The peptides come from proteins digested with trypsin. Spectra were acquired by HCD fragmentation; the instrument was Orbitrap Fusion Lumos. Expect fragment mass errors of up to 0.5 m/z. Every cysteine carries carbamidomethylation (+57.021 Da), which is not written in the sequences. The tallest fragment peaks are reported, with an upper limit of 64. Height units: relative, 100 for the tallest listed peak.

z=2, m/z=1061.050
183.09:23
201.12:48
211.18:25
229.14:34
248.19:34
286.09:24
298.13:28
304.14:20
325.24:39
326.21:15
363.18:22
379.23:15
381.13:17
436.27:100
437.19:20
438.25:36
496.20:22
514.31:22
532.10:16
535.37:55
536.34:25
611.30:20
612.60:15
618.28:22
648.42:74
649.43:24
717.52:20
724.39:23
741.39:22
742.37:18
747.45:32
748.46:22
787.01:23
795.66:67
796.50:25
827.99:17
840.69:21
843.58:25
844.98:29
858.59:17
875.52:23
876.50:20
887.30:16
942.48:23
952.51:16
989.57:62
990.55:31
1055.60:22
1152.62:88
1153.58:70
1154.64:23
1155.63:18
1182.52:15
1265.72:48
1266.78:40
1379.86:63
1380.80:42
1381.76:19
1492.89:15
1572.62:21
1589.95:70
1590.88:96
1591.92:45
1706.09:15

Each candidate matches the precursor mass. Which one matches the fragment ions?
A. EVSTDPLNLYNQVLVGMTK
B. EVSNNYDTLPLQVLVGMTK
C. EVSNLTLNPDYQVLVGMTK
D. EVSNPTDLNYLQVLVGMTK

A

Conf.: 0.99
Fragment annotation: 248.19 = y2, 379.23 = y3, 436.27 = y4, 535.37 = y5, 648.42 = y6, 747.45 = y7, 875.52 = y8, 989.57 = y9, 1152.62 = y10, 1265.72 = y11, 1379.86 = y12, 1492.89 = y13, 1589.95 = y14, 795.66 = y14²⁺, 229.14 = b2, 742.37 = b7, 858.59 = y8-NH3, 211.18 = b2-H2O, 298.13 = b3-H2O, 514.31 = b5-H2O, 611.30 = b6-H2O, 724.39 = b7-H2O, 952.51 = b9-NH3, 201.12 = a2, 437.19 = y4 M+1, 536.34 = y5 M+1, 649.43 = y6 M+1, 990.55 = y9 M+1, 1153.58 = y10 M+1, 1266.78 = y11 M+1, 1380.80 = y12 M+1